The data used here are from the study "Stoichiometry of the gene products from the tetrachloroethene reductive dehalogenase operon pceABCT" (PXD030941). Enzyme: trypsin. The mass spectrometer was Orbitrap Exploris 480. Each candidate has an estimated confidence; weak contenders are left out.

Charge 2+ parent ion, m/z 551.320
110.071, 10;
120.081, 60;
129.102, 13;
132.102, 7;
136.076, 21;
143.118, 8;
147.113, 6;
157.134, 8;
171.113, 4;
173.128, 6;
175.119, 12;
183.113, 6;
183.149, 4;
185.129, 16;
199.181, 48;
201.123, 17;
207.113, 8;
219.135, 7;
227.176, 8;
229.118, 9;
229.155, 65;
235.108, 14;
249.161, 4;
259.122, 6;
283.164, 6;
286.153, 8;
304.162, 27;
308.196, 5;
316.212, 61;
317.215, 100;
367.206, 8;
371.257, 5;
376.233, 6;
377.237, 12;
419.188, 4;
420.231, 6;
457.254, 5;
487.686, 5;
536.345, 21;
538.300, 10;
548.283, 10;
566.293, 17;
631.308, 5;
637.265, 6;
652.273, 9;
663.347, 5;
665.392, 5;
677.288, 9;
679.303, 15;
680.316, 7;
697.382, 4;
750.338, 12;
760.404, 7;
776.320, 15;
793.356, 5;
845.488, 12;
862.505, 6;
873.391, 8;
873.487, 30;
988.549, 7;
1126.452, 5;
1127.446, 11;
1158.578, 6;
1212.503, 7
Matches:
* LDISHPPLPL (99%)
Modified residues: none; Molecular formula: C52H84N12O14; Theoretical neutral mass: 1100.6230 Da; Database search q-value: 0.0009; Precursor neutral mass: 1100.625 Da; Termini: one end was not made by the enzyme
Peak labels:
110.071, 10 = immonium H;
120.081, 60 = ?;
129.102, 13 = ?;
132.102, 7 = y1;
136.076, 21 = ?;
143.118, 8 = ?;
147.113, 6 = ?;
157.134, 8 = ?;
171.113, 4 = ?;
173.128, 6 = ?;
175.119, 12 = ?;
183.113, 6 = ?;
183.149, 4 = ?;
185.129, 16 = ?;
199.181, 48 = ?;
201.123, 17 = a2;
207.113, 8 = ?;
219.135, 7 = ?;
227.176, 8 = ?;
229.118, 9 = b2;
229.155, 65 = y2;
235.108, 14 = ?;
249.161, 4 = ?;
259.122, 6 = ?;
283.164, 6 = ?;
286.153, 8 = ?;
304.162, 27 = ?;
308.196, 5 = int. PPL;
316.212, 61 = ?;
317.215, 100 = ?;
367.206, 8 = ?;
371.257, 5 = ?;
376.233, 6 = ?;
377.237, 12 = ?;
419.188, 4 = ?;
420.231, 6 = ?;
457.254, 5 = ?;
487.686, 5 = ?;
536.345, 21 = y5;
538.300, 10 = a5;
548.283, 10 = b5-H2O;
566.293, 17 = b5;
631.308, 5 = ?;
637.265, 6 = ?;
652.273, 9 = ?;
663.347, 5 = b6;
665.392, 5 = ?;
677.288, 9 = ?;
679.303, 15 = ?;
680.316, 7 = ?;
697.382, 4 = ?;
750.338, 12 = ?;
760.404, 7 = b7;
776.320, 15 = ?;
793.356, 5 = ?;
845.488, 12 = a8;
862.505, 6 = ?;
873.391, 8 = ?;
873.487, 30 = b8;
988.549, 7 = y9;
1126.452, 5 = ?;
1127.446, 11 = ?;
1158.578, 6 = ?;
1212.503, 7 = ?